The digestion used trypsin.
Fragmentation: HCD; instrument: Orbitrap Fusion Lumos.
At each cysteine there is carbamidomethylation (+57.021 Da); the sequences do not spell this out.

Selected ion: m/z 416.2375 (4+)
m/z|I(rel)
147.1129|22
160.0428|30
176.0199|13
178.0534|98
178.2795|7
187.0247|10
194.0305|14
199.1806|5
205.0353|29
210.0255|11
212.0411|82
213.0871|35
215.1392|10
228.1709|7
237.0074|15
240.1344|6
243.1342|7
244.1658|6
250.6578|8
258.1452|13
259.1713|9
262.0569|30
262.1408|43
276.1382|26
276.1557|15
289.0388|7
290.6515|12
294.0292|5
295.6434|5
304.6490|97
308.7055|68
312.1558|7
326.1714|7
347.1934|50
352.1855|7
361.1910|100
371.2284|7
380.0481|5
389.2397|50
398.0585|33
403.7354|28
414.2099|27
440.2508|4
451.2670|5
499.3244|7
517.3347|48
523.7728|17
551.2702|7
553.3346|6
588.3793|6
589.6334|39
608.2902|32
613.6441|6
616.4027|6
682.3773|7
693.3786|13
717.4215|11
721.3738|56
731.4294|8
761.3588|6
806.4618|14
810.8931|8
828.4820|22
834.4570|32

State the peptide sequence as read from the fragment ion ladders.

With a charge of 4+, the precursor at m/z 416.2375 amounts to 1660.921 Da as a neutral molecule.

The y ladder begins at 19.018 (water plus a proton) and is read from the C-terminus:
y1 147.1129: +128.0951 = K
y2 276.1557: +129.0428 = E
y3 389.2397: +113.0840 = L/I
y4 517.3347: +128.0950 = K
y5 616.4027: +99.0680 = V
y6 731.4294: +115.0267 = D
y7 828.4820: +97.0526 = P
Intact peptide (MH+) less the final y ion: 833.45 = residues not identified by this step

In the b series, reading runs from the N-terminus and begins at a proton (1.007):
b 414.2099: +413.2026 = residues not identified by this step
b 551.2702: +137.0603 = H
b 608.2902: +57.0200 = G
b 721.3738: +113.0836 = L/I
b 834.4570: +113.0832 = L/I

Combined: (413.2026 Da)HGLLPDVKLEK. These steps give only the mass of each gap. Any L could be I.

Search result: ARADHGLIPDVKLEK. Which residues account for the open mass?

The gap of 413.2026 is ARAD, calculated 413.202.
The whole peptide comes to 1660.926 Da, against 1660.921 measured.

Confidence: very high
Fragment annotation:
| m/z | ion |
|---|---|
| 147.1129 | y1 |
| 213.0871 | internal PD |
| 215.1392 | internal LE-CO |
| 228.1709 | internal VK |
| 243.1342 | internal LE |
| 250.6578 | y4-NH3++ |
| 258.1452 | y2-H2O |
| 259.1713 | y4++ |
| 276.1382 | b5++ |
| 276.1557 | y2 |
| 295.6434 | b6-H2O++ |
| 304.6490 | b6++ |
| 308.7055 | y5++ |
| 312.1558 | internal PDV |
| 326.1714 | internal IPD |
| 352.1855 | b7-H2O++ |
| 361.1910 | b7++ |
| 371.2284 | y10+++ |
| 389.2397 | y3 |
| 414.2099 | b4 |
| 440.2508 | internal PDVK |
| 499.3244 | y4-H2O |
| 517.3347 | y4 |
| 523.7728 | b10++ |
| 551.2702 | b5 |
| 553.3346 | internal PDVKL |
| 608.2902 | b6 |
| 616.4027 | y5 |
| 682.3773 | y12++ |
| 693.3786 | a7 |
| 721.3738 | b7 |
| 731.4294 | y6 |
| 806.4618 | a8 |
| 828.4820 | y7 |
| 834.4570 | b8 |